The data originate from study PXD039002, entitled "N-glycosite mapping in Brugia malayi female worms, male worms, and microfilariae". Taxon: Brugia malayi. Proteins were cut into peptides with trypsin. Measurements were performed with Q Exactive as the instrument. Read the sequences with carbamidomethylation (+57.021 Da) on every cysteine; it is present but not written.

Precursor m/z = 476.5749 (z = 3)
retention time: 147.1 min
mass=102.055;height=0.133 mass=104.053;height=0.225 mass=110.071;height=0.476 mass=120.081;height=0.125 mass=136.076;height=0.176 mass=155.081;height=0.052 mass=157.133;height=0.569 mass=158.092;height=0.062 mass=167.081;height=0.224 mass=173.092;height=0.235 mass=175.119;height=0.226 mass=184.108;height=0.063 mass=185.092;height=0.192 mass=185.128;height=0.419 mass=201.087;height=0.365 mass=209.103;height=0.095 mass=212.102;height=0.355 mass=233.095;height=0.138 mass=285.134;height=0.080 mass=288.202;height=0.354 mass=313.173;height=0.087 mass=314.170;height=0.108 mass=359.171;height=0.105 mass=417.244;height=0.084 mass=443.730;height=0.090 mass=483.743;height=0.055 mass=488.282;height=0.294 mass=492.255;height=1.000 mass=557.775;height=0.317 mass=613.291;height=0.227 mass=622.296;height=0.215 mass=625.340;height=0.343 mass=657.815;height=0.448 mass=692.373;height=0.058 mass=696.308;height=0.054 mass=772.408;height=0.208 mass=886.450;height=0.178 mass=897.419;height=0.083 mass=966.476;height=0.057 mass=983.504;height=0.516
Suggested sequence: IAEMPNFHAELR
ID confidence: firm, 99%
Not ruled out: none close
Mods: none; Bonds covered: 11 of 11; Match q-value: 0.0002; Organism: Brugia malayi; Precursor neutral mass: 1426.703 Da; Order taken from the database: none
Assigned peaks:
mass=102.055;height=0.133(imm(E)) mass=104.053;height=0.225(imm(M)) mass=110.071;height=0.476(imm(H)) mass=120.081;height=0.125(imm(F)) mass=136.076;height=0.176(unknown) mass=155.081;height=0.052(unknown) mass=157.133;height=0.569(a2) mass=158.092;height=0.062(y1-NH3) mass=167.081;height=0.224(unknown) mass=173.092;height=0.235(AE-CO internal) mass=175.119;height=0.226(y1) mass=184.108;height=0.063(PN-CO internal) mass=185.092;height=0.192(unknown) mass=185.128;height=0.419(b2) mass=201.087;height=0.365(AE internal) mass=209.103;height=0.095(HA internal) mass=212.102;height=0.355(PN internal) mass=233.095;height=0.138(unknown) mass=285.134;height=0.080(FH internal) mass=288.202;height=0.354(y2) mass=313.173;height=0.087(y5^2) mass=314.170;height=0.108(b3) mass=359.171;height=0.105(PNF internal) mass=417.244;height=0.084(y3) mass=443.730;height=0.090(y7^2) mass=483.743;height=0.055(y8-NH3^2) mass=488.282;height=0.294(y4) mass=492.255;height=1.000(y8^2) mass=557.775;height=0.317(y9^2) mass=613.291;height=0.227(y10-H2O^2) mass=622.296;height=0.215(y10^2) mass=625.340;height=0.343(y5) mass=657.815;height=0.448(y11^2) mass=692.373;height=0.058(unknown) mass=696.308;height=0.054(PNFHAE internal) mass=772.408;height=0.208(y6) mass=886.450;height=0.178(y7) mass=897.419;height=0.083(unknown) mass=966.476;height=0.057(y8-NH3) mass=983.504;height=0.516(y8)